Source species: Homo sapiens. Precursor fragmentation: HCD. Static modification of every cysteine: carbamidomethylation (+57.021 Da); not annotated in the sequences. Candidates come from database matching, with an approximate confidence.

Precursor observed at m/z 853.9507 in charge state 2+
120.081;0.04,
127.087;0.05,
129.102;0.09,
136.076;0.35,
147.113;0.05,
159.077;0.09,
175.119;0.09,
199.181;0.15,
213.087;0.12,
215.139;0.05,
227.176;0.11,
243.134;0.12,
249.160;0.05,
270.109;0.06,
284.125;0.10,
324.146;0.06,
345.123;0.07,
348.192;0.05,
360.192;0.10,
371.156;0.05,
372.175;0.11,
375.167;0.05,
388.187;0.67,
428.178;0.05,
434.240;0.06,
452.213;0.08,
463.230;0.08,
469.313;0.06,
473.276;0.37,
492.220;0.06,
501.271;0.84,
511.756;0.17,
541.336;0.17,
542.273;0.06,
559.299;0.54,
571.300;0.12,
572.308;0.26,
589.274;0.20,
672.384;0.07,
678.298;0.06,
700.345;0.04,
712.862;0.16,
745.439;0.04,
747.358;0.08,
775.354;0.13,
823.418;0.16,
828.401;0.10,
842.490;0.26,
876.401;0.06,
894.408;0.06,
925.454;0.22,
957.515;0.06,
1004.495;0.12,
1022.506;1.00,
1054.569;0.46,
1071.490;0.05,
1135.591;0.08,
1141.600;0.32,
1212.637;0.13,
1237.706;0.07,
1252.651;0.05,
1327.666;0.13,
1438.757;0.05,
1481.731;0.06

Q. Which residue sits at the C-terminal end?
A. Residue: lysine (K).

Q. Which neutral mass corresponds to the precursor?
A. 1705.887 Da, the result of (m/z minus 1.00728) times 2.

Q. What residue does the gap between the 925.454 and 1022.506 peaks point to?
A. Gap of 97.052 observed, consistent with residue mass 97.053 for proline (P).

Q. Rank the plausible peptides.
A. [Gln->pyro-Glu]-QLYLALPPGAEHWTK (99%)

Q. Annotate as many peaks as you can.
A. 129.10 -> y1-H2O; 136.08 -> Imm-Y; 147.11 -> y1; 324.15 -> HW internal; 348.19 -> YLA internal; 360.19 -> a3; 371.16 -> b3-NH3; 388.19 -> b3; 434.24 -> y3; 452.21 -> PPGAE internal; 463.23 -> y8 2+; 473.28 -> a4; 492.22 -> PGAEH internal; 501.27 -> b4; 511.76 -> y9 2+; 559.30 -> y10-H2O 2+; 571.30 -> y4; 572.31 -> b5; 589.27 -> PPGAEH internal; 678.30 -> PGAEHW internal; 700.35 -> y5; 828.40 -> y7; 925.45 -> y8; 1004.50 -> y9-H2O; 1022.51 -> y9; 1135.59 -> y10

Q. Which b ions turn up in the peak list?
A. b3, b4 and b5.